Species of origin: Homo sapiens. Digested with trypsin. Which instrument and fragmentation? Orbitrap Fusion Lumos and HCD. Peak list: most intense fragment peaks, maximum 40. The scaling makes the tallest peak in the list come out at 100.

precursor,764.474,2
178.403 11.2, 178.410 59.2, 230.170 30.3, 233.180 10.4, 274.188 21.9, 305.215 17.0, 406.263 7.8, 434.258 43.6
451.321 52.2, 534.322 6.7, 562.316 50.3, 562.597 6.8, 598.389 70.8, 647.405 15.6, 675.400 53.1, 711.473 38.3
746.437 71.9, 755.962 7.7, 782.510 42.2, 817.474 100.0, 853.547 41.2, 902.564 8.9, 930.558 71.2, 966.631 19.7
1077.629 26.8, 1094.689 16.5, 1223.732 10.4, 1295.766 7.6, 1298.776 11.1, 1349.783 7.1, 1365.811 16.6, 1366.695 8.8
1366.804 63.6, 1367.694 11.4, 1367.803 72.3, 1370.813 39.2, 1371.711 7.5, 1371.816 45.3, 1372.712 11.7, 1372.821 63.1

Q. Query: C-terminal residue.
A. K, that is, lysine.

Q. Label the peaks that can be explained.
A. 451.321 -> y1; 598.389 -> y2; 711.473 -> y3; 782.510 -> y4; 853.547 -> y5; 966.631 -> y6; 1094.689 -> y7; 434.258 -> b1; 562.316 -> b2; 675.400 -> b3; 746.437 -> b4; 817.474 -> b5; 930.558 -> b6; 1077.629 -> b7; 406.263 -> a1; 534.322 -> a2; 647.405 -> a3; 902.564 -> a6; 755.962 -> prec-NH3++; 305.215 -> whole tag

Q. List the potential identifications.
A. (tmtpro)-EQLAAIFK(tmtpro) (almost certain, 99%)

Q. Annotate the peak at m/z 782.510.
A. m/z 782.510 = y4; the last 4 residues (AIFK), charge 1+.